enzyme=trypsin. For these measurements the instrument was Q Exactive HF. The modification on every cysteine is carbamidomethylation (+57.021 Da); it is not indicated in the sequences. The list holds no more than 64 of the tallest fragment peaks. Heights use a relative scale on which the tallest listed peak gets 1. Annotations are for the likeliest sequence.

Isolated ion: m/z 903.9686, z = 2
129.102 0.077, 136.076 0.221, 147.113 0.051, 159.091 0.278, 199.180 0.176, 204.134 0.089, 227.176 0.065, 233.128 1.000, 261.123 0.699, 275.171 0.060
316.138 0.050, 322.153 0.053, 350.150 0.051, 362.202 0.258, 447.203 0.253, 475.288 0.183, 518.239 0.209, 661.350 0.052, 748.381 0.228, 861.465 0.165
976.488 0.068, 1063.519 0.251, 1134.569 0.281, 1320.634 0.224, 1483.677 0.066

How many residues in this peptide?
It has 17 residues.

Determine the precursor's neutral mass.
1805.923 Da, obtained as 2 × (m/z − 1.00728).

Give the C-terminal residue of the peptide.
Lysine, i.e. K.

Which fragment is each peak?
147.113 → y1 +K
204.134 → y2 +G
275.171 → y3 +A
362.202 → y4 +S
475.288 → y5 +L
661.350 → y7 +AD
748.381 → y8 +S
861.465 → y9 +I
976.488 → y10 +D
1063.519 → y11 +S
1134.569 → y12 +A
1320.634 → y13 +W
227.176 → b2 +LL
129.102 → y1-H2O
199.180 → a2
233.128 → int PY-CO
261.123 → int PY
322.153 → int YW-CO
350.150 → int YW
447.203 → int PYW
518.239 → int PYWA
136.076 → imm(Y)
159.091 → imm(W)

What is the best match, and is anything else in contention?
1. LLPYWASDISADLSAGK (0.99)

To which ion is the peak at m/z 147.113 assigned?
The peak at m/z 147.113 is assigned to y1, which represents the last residue (K), charge 1+.

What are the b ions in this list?
b2.